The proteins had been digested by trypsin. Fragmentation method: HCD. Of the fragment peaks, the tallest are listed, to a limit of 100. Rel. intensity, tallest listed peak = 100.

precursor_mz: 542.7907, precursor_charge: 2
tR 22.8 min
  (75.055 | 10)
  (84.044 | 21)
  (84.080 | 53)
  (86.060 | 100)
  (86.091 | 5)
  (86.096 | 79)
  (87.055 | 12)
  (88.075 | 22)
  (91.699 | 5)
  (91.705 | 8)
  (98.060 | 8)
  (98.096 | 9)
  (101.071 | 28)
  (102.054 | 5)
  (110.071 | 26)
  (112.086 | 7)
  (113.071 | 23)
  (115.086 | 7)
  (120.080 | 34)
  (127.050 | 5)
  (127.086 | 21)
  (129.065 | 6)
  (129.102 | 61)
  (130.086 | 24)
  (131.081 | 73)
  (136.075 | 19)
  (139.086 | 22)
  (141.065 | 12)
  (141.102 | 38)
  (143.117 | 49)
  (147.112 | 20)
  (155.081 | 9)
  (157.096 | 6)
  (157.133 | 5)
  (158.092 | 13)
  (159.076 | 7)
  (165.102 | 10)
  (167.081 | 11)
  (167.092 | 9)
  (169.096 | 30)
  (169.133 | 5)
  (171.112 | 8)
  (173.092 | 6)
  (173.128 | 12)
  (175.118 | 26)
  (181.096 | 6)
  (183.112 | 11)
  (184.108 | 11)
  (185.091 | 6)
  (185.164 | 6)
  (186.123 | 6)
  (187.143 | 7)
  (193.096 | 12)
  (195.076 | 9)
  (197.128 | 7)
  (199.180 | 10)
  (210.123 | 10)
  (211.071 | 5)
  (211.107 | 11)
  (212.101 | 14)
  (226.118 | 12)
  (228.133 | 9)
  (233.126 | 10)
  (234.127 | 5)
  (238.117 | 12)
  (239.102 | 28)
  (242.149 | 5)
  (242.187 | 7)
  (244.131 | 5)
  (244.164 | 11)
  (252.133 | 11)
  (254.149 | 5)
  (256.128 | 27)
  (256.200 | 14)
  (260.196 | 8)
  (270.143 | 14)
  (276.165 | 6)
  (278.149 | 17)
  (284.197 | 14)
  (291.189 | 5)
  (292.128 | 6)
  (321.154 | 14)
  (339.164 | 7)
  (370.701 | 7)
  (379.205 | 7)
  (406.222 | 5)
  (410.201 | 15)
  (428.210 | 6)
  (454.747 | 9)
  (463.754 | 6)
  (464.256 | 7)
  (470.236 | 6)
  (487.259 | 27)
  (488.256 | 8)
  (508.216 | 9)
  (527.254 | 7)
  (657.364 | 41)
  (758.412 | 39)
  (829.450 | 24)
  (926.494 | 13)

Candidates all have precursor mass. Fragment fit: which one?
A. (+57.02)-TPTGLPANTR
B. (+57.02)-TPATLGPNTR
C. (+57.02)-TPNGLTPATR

Final answer: B, (+57.02)-TPATLGPNTR. Matched fragment ions of the b and y series: 7 for A, 11 for B and 7 for C.

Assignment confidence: 0.90
Identified fragments:
m/z 175.118: y1
m/z 276.165: y2
m/z 487.259: y4
m/z 657.364: y6
m/z 758.412: y7
m/z 829.450: y8
m/z 926.494: y9
m/z 463.754: y9²⁺
m/z 159.076: b1
m/z 256.128: b2
m/z 428.210: b4
m/z 158.092: y1-NH3
m/z 470.236: y4-NH3
m/z 527.254: y5-NH3
m/z 370.701: y7-H2O²⁺
m/z 406.222: y8-H2O²⁺
m/z 454.747: y9-H2O²⁺
m/z 238.117: b2-H2O
m/z 410.201: b4-H2O
m/z 131.081: a1
m/z 228.133: a2
m/z 252.133: int. PAT-H2O
m/z 270.143: int. PAT
m/z 86.096: Imm-L/I
m/z 87.055: Imm-N
m/z 112.086: Imm-R-NH3
m/z 464.256: y9²⁺ isotope